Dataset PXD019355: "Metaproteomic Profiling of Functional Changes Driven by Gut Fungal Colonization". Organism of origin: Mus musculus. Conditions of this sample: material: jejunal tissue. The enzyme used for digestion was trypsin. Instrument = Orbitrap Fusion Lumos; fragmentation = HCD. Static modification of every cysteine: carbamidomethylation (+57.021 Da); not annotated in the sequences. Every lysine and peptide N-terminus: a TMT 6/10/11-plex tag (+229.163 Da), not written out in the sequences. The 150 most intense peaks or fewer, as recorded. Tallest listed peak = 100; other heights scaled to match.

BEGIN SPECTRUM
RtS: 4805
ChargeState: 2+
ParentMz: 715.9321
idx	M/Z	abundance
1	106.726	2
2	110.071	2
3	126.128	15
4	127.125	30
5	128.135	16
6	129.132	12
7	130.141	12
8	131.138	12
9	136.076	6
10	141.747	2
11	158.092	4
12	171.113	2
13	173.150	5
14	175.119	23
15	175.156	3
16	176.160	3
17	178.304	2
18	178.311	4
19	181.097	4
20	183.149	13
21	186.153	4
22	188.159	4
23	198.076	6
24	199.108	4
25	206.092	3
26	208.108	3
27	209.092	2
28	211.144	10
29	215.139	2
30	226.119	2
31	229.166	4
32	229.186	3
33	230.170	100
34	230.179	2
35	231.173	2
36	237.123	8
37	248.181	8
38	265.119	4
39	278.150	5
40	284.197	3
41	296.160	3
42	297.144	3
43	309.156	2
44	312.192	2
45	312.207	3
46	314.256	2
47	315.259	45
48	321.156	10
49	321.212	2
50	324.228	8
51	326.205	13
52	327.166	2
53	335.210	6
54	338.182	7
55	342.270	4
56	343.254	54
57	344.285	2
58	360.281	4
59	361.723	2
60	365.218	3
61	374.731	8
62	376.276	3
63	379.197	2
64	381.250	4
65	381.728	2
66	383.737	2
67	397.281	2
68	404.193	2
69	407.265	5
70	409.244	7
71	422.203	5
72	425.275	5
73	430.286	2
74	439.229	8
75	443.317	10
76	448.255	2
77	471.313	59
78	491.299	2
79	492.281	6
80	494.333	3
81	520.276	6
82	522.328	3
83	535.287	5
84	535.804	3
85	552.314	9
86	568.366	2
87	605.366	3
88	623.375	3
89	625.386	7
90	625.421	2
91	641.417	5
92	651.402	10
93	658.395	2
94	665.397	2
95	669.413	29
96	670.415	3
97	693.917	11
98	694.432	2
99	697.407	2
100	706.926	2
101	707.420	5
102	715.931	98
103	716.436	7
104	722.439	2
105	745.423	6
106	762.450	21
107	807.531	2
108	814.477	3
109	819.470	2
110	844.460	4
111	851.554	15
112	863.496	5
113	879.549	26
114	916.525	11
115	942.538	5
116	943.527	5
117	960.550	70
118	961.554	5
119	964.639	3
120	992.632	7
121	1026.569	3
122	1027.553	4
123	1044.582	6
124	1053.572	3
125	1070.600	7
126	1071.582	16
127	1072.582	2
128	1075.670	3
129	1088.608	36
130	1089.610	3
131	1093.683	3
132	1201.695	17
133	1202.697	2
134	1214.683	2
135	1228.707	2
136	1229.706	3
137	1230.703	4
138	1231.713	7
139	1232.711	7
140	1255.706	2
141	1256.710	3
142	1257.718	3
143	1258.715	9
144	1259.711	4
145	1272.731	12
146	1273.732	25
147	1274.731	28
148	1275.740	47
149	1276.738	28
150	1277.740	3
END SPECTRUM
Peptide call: IQPTPIITYR
Confidence in the match: 0.99
Modified residues: only the fixed ones
Elemental formula: C64[13C]4H112N15[15N]O17
Monoisotopic mass: 1429.8496 Da
Precursor mass error: +0.0 ppm
Explained intensity: 69%
Protein: Sucrase-isomaltase, intestinal (Sis, F8VQM5)
Location: 296-305
Specificity: one end was not made by the enzyme
Stretches of unproven order: none
What each peak is: 230.170: tag ion, 715.931: precursor 2+, 960.550: y8, 471.313: b2, 343.254: b1, 315.259: a1, 1088.608: y9, 127.125: reporter ion, 669.413: b4, 879.549: b6, 175.119: y1, 762.450: y6, 128.135: reporter ion, 1071.582: y9-NH3, 126.128: reporter ion, 851.554: a6, 183.149: int(PI-CO), 130.141: reporter ion, 129.132: reporter ion, 131.138: reporter ion, 651.402: b4-H2O, 443.317: a2, 211.144: int(PI), 321.156: y2-NH3, 552.314: y4, 324.228: int(PII), 237.123: int(TY-CO), 439.229: y3, 409.244: int(PTPI), 1070.600: y9-H2O, 716.436: precursor 2+ isotope, 992.632: b7, 338.182: y2, 136.076: Y immonium, 745.423: y6-NH3, 422.203: y3-NH3, 535.287: y4-NH3, 641.417: a4, 961.554: y8 isotope, 278.150: int(PTP-H2O), 943.527: y8-NH3, 425.275: int(TPII), 942.538: y8-H2O, 707.420: precursor-NH3 2+, 863.496: y7, 181.097: int(PT-H2O), 158.092: y1-NH3, 265.119: int(TY), 199.108: int(PT), 1093.683: b8, 522.328: int(PTPII), 1089.610: y9 isotope, 1075.670: b8-H2O, 535.804: y9-H2O 2+, 623.375: int(PTPIIT), 670.415: b4 isotope, 296.160: int(PTP), 964.639: a7, 312.192: int(TPI), 215.139: int(IT), 568.366: b3, 327.166: int(QPT), 231.173: tag ion isotope, 171.113: int(PT-CO), 226.119: int(QP), 381.728: y6 2+, 706.926: precursor-H2O 2+, 665.397: y5, 1072.582: y9-NH3 isotope, 309.156: int(QPT-H2O)